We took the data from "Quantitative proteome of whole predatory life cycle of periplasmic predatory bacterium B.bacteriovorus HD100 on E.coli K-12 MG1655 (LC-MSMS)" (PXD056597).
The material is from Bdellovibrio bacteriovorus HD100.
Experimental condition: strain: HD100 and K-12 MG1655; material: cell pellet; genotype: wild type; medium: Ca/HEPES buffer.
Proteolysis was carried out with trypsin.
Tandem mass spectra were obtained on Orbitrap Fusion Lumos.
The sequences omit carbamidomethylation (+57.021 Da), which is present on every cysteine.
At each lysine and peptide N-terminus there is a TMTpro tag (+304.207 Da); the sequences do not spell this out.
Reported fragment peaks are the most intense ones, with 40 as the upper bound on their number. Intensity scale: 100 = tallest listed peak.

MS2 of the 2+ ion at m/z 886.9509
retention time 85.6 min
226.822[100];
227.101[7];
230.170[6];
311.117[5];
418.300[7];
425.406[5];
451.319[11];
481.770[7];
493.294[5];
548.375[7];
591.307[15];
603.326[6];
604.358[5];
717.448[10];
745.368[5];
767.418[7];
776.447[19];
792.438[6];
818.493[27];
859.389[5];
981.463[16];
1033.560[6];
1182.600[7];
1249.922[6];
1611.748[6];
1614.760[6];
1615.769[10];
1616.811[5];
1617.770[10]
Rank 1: TSLADQFDVWMR
Confidence in the match: 90%
Formula: C73[13C]7H122N18[15N]2O23S
Cleavages seen: 3 of 11
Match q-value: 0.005
Source protein: Uncharacterized protein (Bd1948, Q6MLQ9)
Protein positions: 302-313
Protein's organism: Bdellovibrio bacteriovorus
Measured neutral mass: 1771.887 Da
Order not shown by the fragments: T1-S2, L3-D5, Q6-D8, V9-R12
Marked peaks:
226.822[100] "none";
227.101[7] "none";
230.170[6] "none";
311.117[5] "none";
418.300[7] "none";
425.406[5] "none";
451.319[11] "none";
481.770[7] "none";
493.294[5] "b2";
548.375[7] "none";
591.307[15] "y4";
603.326[6] "none";
604.358[5] "none";
717.448[10] "none";
745.368[5] "none";
767.418[7] "none";
776.447[19] "none";
792.438[6] "b5";
818.493[27] "none";
859.389[5] "none";
981.463[16] "y7";
1033.560[6] "none";
1182.600[7] "b8";
1249.922[6] "none";
1611.748[6] "none";
1614.760[6] "none";
1615.769[10] "none";
1616.811[5] "none";
1617.770[10] "none"